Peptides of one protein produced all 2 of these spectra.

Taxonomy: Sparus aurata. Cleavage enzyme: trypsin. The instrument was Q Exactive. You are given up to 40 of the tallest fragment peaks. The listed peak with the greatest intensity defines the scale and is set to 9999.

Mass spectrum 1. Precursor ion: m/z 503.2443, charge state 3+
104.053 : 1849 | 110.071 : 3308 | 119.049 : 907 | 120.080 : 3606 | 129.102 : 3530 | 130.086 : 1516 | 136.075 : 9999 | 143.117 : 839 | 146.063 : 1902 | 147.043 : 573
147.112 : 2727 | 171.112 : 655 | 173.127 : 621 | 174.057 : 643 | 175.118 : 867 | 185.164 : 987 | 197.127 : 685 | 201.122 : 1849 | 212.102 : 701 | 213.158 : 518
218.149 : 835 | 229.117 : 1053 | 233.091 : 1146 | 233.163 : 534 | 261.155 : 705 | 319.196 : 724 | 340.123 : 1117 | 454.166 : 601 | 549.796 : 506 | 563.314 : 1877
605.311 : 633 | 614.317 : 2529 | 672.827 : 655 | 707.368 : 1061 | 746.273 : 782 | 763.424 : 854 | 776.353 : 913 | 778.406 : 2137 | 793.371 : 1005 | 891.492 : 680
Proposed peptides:
- YNSDHIAGSPFTAK, probability 0.99
Fragment ions: {"y1": 147.112, "y2": 218.149, "y3": 319.196, "y5": 563.314, "y7": 707.368, "y8": 778.406, "y9": 891.492, "y13 2+": 672.827, "y1-H2O": 129.102, "y1-NH3": 130.086, "y2-NH3": 201.122, "internal-SDH": 340.123, "internal-NSDH": 454.166, "H immonium": 110.071, "F immonium": 120.080, "Y immonium": 136.075}

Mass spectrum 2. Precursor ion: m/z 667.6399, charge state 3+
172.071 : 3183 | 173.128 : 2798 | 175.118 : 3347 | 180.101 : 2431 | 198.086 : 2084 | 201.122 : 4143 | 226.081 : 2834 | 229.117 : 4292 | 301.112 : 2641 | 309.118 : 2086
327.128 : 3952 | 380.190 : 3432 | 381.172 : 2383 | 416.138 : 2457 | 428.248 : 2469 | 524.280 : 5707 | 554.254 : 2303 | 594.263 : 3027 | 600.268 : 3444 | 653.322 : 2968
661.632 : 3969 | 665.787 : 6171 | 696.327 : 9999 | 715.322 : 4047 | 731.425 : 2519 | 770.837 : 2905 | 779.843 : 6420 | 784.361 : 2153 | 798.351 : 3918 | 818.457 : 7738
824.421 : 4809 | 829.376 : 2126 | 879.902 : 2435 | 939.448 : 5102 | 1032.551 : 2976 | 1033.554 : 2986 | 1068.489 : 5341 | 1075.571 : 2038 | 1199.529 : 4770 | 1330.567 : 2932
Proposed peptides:
- QNTVEVMMEDKGDSVYR, probability 0.99
Fragment ions: {"y1": 175.118, "y4": 524.280, "y6": 696.327, "y7": 824.421, "y8": 939.448, "y9": 1068.489, "y10": 1199.529, "y10 2+": 600.268, "y11": 1330.567, "y11 2+": 665.787, "y12 2+": 715.322, "y13 2+": 779.843, "y14 2+": 829.376, "y15 2+": 879.902, "y13-H2O 2+": 770.837, "b2-NH3": 226.081, "b3-NH3": 327.128, "b5-H2O": 554.254, "b6-H2O": 653.322, "b7-H2O": 784.361, "precursor-H2O 3+": 661.632, "internal-TV-CO": 173.128, "internal-TV": 201.122, "internal-VE": 229.117}
Probably mixed in: NGEDVSGLTAELK/2 at m/z 666.84, with b2 172.071, b3 301.112, b4 416.138, y7 731.425, y8 818.457, y10 1032.551

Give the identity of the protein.
Filamin B (FLNB, A0A671XTP3).